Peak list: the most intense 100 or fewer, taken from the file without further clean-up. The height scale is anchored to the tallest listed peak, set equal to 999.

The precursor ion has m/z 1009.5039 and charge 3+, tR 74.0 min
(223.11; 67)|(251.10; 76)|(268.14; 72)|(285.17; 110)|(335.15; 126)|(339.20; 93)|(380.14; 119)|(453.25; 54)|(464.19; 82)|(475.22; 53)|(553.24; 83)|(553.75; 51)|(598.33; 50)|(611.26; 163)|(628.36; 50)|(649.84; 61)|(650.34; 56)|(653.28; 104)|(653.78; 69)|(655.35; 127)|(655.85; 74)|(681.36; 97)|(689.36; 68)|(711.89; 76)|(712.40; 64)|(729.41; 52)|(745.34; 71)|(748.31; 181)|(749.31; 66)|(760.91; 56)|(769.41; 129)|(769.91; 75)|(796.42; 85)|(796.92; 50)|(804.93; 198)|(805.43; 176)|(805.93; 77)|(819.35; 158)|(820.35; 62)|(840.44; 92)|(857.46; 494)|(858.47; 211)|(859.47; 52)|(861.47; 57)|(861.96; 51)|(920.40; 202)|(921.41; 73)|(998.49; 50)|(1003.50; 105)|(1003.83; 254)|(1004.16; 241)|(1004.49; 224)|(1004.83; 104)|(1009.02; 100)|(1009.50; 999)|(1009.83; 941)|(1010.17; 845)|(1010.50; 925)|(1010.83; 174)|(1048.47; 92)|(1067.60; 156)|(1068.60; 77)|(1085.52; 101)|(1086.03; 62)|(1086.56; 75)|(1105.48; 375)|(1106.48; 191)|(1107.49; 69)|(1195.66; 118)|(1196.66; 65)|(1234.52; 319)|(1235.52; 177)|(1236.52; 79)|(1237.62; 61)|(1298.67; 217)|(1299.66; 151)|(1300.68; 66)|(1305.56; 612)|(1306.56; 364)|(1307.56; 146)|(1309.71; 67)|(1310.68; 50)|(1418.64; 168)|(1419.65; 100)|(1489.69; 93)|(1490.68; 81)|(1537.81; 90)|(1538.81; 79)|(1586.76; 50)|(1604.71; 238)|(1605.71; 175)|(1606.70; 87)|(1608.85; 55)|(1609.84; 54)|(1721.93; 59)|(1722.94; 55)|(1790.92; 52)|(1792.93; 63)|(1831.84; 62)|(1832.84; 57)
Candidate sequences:
#1 QRPVFTQPLQNIDAIAEGQTAHFEC(+57.02)R (0.99)
Formula: C131H204N40O41S; Calculated monoisotopic mass: 3025.4828 Da; Precursor error: +2.3 ppm; Intensity explained: 89%; Bond coverage: 20 of 25; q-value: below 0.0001
Labelled peaks:
* 1009.50 = p+++
* 1009.83 = p+++ iso1
* 1010.50 = p+++ iso3
* 1010.17 = p+++ iso2
* 1305.56 = y11
* 857.46 = b7
* 1105.48 = y9
* 1306.56 = y11 iso1
* 1234.52 = y10
* 1003.83 = p-NH3+++
* 1004.16 = p-NH3+++ iso1
* 1604.71 = y14
* 1004.49 = p-NH3+++ iso2
* 858.47 = b7 iso1
* 920.40 = y7
* 804.93 = b14++
* 1106.48 = y9 iso1
* 748.31 = y5
* 1235.52 = y10 iso1
* 805.43 = b14++ iso1
* 1605.71 = y14 iso1
* 1418.64 = y12
* 611.26 = y4
* 819.35 = y6
* 1067.60 = b9
* 1307.56 = y11 iso2
* 769.41 = b13++
* 655.35 = b11++
* 335.15 = y2
* 1195.66 = b10
* 285.17 = b2
* 1003.50 = p-H2O+++
* 653.28 = y11++
* 1004.83 = p-NH3+++ iso3
* 1085.52 = y19++
* 1419.65 = y12 iso1
* 681.36 = int(PLQNID)
* 1489.69 = y13
* 339.20 = int(QPL)
* 1048.47 = y8
* 840.44 = b7-NH3
* 1537.81 = b13
* 1606.70 = y14 iso2
* 796.42 = b14-NH3++
* 553.24 = y9++
* 464.19 = y3
* 1490.68 = y13 iso1
* 1538.81 = b13 iso1
* 1236.52 = y10 iso2
* 805.93 = b14++ iso2
* 1068.60 = b9 iso1
* 711.89 = b12++
* 769.91 = b13++ iso1
* 655.85 = b11++ iso1
* 921.41 = y7 iso1
* 268.14 = b2-NH3
* 745.34 = y13++
* 1107.49 = y9 iso2
* 653.78 = y11++ iso1
* 1309.71 = b11
* 749.31 = y5 iso1
* 1196.66 = b10 iso1
* 712.40 = b12++ iso1
* 820.35 = y6 iso1
* 1831.84 = y16
* 1086.03 = y19++ iso1
* 1721.93 = b15
* 1832.84 = y16 iso1
* 861.47 = b15++
* 760.91 = b13-NH3++
* 1722.94 = b15 iso1
* 1608.85 = b14
* 1609.84 = b14 iso1
* 453.25 = int(PLQN)
* 729.41 = b6
* 859.47 = b7 iso2
* 553.75 = y9++ iso1
* 598.33 = b10++
* 796.92 = b14-NH3++ iso1
* 628.36 = b5

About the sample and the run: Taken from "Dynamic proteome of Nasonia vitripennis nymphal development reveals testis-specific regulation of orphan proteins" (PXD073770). The sample was sourced from Nasonia vitripennis. For digestion, trypsin was used. Recorded on Q Exactive HF.